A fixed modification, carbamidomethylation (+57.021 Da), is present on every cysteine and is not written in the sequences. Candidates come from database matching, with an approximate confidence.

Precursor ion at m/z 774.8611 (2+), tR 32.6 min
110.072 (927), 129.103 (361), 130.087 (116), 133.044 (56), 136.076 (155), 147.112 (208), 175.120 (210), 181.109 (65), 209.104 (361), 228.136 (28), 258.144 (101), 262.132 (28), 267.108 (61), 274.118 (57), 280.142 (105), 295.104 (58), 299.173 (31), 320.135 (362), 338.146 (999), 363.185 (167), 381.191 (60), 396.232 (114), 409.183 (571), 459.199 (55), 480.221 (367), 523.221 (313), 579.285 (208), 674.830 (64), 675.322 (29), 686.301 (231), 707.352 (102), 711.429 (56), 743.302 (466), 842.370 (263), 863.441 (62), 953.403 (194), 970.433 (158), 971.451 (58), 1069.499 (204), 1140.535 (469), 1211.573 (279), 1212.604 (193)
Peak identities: 110.07 is H immonium, 129.10 is y1-H2O, 130.09 is y1-NH3, 133.04 is C(cam) immonium, 136.08 is Y immonium, 147.11 is y1, 181.11 is HA-CO internal, 209.10 is HA internal, 228.14 is VQ internal, 258.14 is y2-H2O, 267.11 is EH internal, 280.14 is HAA internal, 299.17 is AVQ internal, 320.14 is b3-H2O, 338.15 is b3, 363.19 is y3, 381.19 is a4, 409.18 is b4, 480.22 is b5, 523.22 is y4, 579.29 is b6, 674.83 is y12(2+), 707.35 is b7, 743.30 is y6, 842.37 is y7, 863.44 is b9, 953.40 is y8-NH3, 970.43 is y8, 1069.50 is y9, 1140.54 is y10, 1211.57 is y11
Suggested sequence: AEHAAVQVGYCSEK [99%]
Modifications: only the fixed ones; Molecular formula: C65H101N19O23S; Theoretical neutral mass: 1547.7038 Da; Precursor error: +2.5 ppm; Share of listed intensity explained: 88%; Cleavages seen: 11 of 13; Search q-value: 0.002; Order taken from the database: A1-E2, S12-E13

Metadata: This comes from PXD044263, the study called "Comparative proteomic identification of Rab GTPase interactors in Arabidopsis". The analysed material came from Arabidopsis thaliana. Recorded for this sample: strain: Col-0; material: roots; treatment: naphthyl acetic acid; dose: 5 µM; time: 3 days after treatment (17 days growth); medium: 0.3x Murashige and Skoog, 1% sucrose, liquid; extract: anti-GFP co-immunoprecipitation of crosslinked microsomes. Proteins were digested with trypsin. Spectrometer: Q Exactive.